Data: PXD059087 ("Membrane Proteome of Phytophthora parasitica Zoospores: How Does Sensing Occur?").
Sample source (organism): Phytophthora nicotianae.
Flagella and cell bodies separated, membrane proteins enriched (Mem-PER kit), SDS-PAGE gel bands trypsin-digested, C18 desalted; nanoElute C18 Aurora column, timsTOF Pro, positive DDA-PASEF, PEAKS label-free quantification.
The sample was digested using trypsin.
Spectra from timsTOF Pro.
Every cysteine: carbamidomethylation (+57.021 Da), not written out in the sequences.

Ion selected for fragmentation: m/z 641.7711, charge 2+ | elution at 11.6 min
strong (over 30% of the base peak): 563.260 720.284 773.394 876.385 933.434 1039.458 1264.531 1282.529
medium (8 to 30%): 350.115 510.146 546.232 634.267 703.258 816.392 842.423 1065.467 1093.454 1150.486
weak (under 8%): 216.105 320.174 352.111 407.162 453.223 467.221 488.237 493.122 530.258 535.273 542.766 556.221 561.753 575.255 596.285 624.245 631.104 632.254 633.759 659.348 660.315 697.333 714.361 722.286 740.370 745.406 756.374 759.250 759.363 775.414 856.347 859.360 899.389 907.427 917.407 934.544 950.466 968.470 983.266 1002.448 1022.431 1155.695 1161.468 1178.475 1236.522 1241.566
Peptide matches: {"NEYRPLCCGN": "near certain, 99%"}
Molecular formula: C51H79N17O18S2; Theoretical neutral mass: 1281.5230 Da; Precursor error: +3.6 ppm; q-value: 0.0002; Protein's organism: Phytophthora nicotianae; Order not fixed by the main ion series: N1-E2
Explained peaks: int(YR) at 320.174; y(3) at 350.115; b(3) at 407.162; b(7)^2 at 467.221; y(4)-17 at 493.122; y(4) at 510.146; b(4)-17 at 546.232; b(4) at 563.260; b(5) at 660.315; y(6)-17 at 703.258; y(6) at 720.284; a(6) at 745.406; b(6)-17 at 756.374; b(6) at 773.394; y(7)-17 at 859.360; y(7) at 876.385; b(7) at 933.434; y(8)-17 at 1022.431; y(8) at 1039.458; a(8) at 1065.467; b(8) at 1093.454; b(9) at 1150.486